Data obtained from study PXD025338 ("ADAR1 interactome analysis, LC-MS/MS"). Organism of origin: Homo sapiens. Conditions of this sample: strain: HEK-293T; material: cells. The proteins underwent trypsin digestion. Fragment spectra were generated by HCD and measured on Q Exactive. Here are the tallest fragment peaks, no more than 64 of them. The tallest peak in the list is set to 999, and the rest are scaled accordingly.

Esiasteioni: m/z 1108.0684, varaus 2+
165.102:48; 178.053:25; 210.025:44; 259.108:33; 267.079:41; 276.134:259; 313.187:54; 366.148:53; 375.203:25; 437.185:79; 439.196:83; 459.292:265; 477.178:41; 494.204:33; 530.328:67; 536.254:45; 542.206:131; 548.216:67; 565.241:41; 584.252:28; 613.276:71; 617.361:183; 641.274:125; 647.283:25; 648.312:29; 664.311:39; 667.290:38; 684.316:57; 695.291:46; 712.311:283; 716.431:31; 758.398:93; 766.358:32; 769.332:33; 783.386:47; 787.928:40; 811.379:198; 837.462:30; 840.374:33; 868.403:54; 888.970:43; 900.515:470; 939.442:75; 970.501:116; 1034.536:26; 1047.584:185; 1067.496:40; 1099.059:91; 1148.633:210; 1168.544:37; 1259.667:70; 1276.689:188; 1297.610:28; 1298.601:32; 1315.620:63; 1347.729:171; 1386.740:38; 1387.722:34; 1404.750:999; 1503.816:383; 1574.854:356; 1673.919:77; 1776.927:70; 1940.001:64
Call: FQYCVAVGAQTFPSVSAPSKK 0.99
Mods: none
Calculated mass: 2214.1143 Da
Precursor mass error: +3.6 ppm
Share of listed intensity explained: 90%
Bond coverage: 16 of 20
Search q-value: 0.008
From protein: Double-stranded RNA-specific adenosine deaminase (ADAR, P55265)
Residues: 646-666
Taxon: Homo sapiens
Precursor neutral mass: 2214.122 Da
Order taken from the database: P13-S14, P18-K21
Peak labels: 259.108: b2-NH3, 267.079: int(YC), 276.134: b2, 313.187: int(PSK), 366.148: int(YCV), 437.185: int(YCVA), 439.196: b3, 459.292: y4, 494.204: int(QYCV), 530.328: y5, 542.206: b4, 613.276: a5, 617.361: y6, 641.274: b5, 684.316: a6, 695.291: b6-NH3, 712.311: b6, 716.431: y7, 783.386: a7, 787.928: y16^2+, 811.379: b7, 837.462: y17^2+, 868.403: b8, 888.970: y18^2+, 900.515: y9, 939.442: b9, 970.501: y19^2+, 1034.536: y20^2+, 1047.584: y10, 1067.496: b10, 1099.059: p-H2O^2+, 1148.633: y11, 1168.544: b11, 1259.667: y12-NH3, 1276.689: y12, 1297.610: b12-H2O, 1298.601: b12-NH3, 1315.620: b12, 1347.729: y13, 1386.740: y14-H2O, 1387.722: y14-NH3, 1404.750: y14, 1503.816: y15, 1574.854: y16, 1673.919: y17, 1776.927: y18, 1940.001: y19